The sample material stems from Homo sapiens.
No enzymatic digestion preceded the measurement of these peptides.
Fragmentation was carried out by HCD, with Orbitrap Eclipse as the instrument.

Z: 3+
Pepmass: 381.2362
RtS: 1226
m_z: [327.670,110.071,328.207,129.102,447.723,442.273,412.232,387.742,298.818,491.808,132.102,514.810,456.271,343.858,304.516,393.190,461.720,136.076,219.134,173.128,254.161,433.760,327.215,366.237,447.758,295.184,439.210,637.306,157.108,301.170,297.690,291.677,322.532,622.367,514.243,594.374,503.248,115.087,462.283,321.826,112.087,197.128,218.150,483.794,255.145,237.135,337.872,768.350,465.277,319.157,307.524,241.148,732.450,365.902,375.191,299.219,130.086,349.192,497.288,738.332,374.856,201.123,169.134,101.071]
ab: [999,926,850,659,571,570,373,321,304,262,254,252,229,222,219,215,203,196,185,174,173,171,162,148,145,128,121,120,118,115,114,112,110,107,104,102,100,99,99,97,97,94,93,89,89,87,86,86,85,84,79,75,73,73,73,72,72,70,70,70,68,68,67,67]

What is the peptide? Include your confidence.
- RVAYKRHVL - almost certain, 98%

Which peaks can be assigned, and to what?
- 110.071: immonium H
- 112.087: immonium R-NH3
- 132.102: y1
- 136.076: immonium Y
- 299.219: a3
- 301.170: b5-NH3++
- 327.215: b3
- 387.742: b6++
- 447.758: b7-NH3++
- 456.271: b7++
- 497.288: b8-NH3++

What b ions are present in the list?
b3, b6 and b7.

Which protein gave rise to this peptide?
Sentrin-specific protease 3 (SENP3, Q9H4L4), residues 380 to 388.

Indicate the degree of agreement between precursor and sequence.
The calculated m/z is 381.2366, so the error is -1.1 ppm.

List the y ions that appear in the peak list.
y1.